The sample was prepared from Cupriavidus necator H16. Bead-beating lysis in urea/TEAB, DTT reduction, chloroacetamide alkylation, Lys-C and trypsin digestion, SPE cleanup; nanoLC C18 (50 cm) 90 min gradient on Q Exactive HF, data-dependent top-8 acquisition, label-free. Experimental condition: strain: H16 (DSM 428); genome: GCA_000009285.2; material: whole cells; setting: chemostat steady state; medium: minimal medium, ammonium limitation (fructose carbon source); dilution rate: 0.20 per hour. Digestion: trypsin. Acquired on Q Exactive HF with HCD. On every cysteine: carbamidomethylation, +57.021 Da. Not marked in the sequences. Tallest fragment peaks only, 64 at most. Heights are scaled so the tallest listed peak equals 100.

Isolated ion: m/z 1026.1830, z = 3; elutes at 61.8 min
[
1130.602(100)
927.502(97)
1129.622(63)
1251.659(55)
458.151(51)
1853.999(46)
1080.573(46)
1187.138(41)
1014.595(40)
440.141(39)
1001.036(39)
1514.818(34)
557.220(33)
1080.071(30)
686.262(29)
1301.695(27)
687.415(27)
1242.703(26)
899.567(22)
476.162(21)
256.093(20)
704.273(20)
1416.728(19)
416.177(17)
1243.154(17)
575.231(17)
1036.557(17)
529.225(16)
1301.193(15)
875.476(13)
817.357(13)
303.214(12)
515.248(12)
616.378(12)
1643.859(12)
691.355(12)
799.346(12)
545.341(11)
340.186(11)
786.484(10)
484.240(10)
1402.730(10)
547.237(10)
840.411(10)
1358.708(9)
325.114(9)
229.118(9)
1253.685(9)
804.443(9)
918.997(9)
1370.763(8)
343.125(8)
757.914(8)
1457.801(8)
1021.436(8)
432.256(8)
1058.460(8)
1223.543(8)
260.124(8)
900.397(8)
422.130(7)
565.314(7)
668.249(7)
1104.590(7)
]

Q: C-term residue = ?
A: Lysine, i.e. K.

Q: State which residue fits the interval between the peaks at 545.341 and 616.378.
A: Observed difference: 71.037. Matching residue: alanine (A). Residue mass: 71.037.

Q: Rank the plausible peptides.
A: EGSSDVEITSAFPLEGSQLN[+0.9840]DLVAALERK, near certain

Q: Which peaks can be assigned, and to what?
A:
mz,ion
229.118,internal-VE
256.093,b3-H2O
260.124,internal-TSA
303.214,y2
340.186,internal-PLE
343.125,b4-H2O
432.256,y3
458.151,b5-H2O
476.162,b5
484.240,internal-PLEGS
545.341,y4
547.237,a6
557.220,b6-H2O
565.314,y10²⁺
575.231,b6
616.378,y5
686.262,b7-H2O
687.415,y6
704.273,b7
757.914,y14²⁺
786.484,y7
799.346,b8-H2O
817.357,b8
899.567,y8
900.397,b9-H2O
918.997,y17-NH3²⁺
927.502,y17²⁺
1001.036,y18²⁺
1014.595,y9
1036.557,y19²⁺
1058.460,b11-H2O
1080.071,y20²⁺
1080.573,y20²⁺ M+1
1129.622,y10
1130.602,y21²⁺
1187.138,y22²⁺
1223.543,b12
1242.703,y11
1243.154,y23-NH3²⁺
1251.659,y23²⁺
1301.193,y24²⁺
1301.695,y24²⁺ M+1
1358.708,y25²⁺
1370.763,y12
1457.801,y13
1514.818,y14
1643.859,y15
1853.999,y17

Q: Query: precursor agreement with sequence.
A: Calculation gives m/z 1026.1822, hence an error of +0.8 ppm.